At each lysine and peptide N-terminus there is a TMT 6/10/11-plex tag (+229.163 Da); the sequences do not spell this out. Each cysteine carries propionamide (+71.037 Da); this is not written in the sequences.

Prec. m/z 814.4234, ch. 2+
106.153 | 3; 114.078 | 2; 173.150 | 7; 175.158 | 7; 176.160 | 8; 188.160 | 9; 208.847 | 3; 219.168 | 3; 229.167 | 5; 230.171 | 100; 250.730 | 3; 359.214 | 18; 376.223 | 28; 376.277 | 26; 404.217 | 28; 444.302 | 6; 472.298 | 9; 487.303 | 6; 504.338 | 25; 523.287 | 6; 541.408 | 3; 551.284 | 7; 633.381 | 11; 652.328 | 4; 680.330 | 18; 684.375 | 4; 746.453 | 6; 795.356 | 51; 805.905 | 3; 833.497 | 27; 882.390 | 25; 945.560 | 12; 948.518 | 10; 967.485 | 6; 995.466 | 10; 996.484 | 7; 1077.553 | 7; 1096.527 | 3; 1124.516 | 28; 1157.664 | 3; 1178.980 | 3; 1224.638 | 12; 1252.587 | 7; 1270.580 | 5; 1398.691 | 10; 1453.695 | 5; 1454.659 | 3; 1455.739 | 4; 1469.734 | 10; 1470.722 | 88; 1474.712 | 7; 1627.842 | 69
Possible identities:
- CFEDSLEQK (prob. 99%)
Bond coverage: 8 of 8
Measured neutral mass: 1626.832 Da
Marked peaks: 376.277 y1+, 504.338 y2+, 633.381 y3+, 746.453 y4+, 833.497 y5+, 948.518 y6+, 1077.553 y7+, 1224.638 y8+, 404.217 b1+, 551.284 b2+, 680.330 b3+, 795.356 b4+, 882.390 b5+, 995.466 b6+, 1124.516 b7+, 1252.587 b8+, 487.303 y2-NH3+, 376.223 a1+, 523.287 a2+, 652.328 a3+, 967.485 a6+, 1096.527 a7+, 805.905 prec-NH3++, 1627.842 prec+, 230.171 cleaved tag

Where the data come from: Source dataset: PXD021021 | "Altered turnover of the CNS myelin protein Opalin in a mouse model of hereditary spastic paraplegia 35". Organism of origin: Mus musculus. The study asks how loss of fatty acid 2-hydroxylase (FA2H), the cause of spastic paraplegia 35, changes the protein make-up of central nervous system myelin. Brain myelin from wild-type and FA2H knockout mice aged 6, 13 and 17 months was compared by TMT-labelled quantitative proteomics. The sample: material: brain myelin; mixed conditions: wild type and FA2H knockout at 6, 13 and 17 months. Digestion: trypsin. MS used: LTQ Orbitrap Velos. Where isotope peaks gave a fragment's charge, it was converted to its singly charged m/z.